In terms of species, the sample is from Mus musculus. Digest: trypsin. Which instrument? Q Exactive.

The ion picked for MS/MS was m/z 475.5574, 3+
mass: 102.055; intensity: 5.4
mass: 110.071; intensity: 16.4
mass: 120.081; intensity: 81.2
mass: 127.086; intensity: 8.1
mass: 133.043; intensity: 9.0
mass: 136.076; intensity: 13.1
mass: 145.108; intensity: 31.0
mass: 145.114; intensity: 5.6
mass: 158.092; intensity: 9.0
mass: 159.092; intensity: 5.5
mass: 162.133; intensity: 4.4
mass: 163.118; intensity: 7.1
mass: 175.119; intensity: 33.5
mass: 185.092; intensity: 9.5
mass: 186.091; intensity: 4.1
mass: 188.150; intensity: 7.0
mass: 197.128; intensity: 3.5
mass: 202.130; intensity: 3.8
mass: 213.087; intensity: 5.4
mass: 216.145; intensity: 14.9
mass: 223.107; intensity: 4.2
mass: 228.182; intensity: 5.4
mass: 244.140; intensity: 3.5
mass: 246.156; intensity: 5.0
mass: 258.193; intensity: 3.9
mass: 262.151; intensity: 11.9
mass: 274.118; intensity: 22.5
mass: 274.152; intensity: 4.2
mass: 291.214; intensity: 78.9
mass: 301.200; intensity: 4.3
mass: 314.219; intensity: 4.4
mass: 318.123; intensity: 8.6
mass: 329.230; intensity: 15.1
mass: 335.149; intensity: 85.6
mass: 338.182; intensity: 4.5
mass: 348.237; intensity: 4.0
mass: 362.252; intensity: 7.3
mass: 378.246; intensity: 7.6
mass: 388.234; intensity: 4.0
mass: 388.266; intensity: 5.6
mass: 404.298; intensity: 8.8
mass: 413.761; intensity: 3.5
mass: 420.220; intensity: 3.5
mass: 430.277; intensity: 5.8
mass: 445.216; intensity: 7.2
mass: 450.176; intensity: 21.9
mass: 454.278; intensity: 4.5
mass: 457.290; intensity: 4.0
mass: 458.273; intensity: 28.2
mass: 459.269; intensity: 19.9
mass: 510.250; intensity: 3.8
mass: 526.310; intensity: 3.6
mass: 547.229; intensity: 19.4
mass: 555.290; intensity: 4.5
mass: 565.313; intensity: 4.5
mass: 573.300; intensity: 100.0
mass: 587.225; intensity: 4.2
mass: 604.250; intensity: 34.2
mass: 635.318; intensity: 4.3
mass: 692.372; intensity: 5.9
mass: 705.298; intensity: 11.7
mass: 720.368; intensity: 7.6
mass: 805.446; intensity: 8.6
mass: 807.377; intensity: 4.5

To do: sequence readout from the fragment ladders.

Given a precursor m/z of 475.5574 and a charge of 3+, the neutral mass equals 1423.650 Da.

y ladder, read from the C-terminal end, beginning with water plus a proton (19.018):
y1 175.119: +156.101 = R
y2 335.149: +160.030 = C(+57.02)
y3 450.176: +115.027 = D
y4 547.229: +97.053 = P
y5 604.250: +57.021 = G
y6 705.298: +101.048 = T
Whole peptide (MH+) minus the last y ion: 719.36 = a stretch that the mass alone does not identify

For the b series, read from the N-terminus and start from a proton (1.007):
b1 216.145: +215.138 = A with the terminal +144.10
b2 329.230: +113.085 = L/I
b3 458.273: +129.043 = E
b4 573.300: +115.027 = D
b5 720.368: +147.068 = F

So the match is (itraq4)-ALEDFTGPDC(cam)R, and its mass works out to 1423.652 Da. These steps cannot tell L from I.

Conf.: 99%
Ion assignments: immonium E 102.055, immonium F 120.081, immonium C(cam) 133.043, intact tag 145.108, y1-NH3 158.092, y1 175.119, int. PD-CO 185.092, a1 188.150, int. PD 213.087, b1 216.145, y4 2+ 274.118, y2-NH3 318.123, b2 329.230, y2 335.149, a3 430.277, y3 450.176, b3 458.273, y4 547.229, b4-H2O 555.290, b4 573.300, y5-NH3 587.225, y5 604.250, a5 692.372, y6 705.298, b5 720.368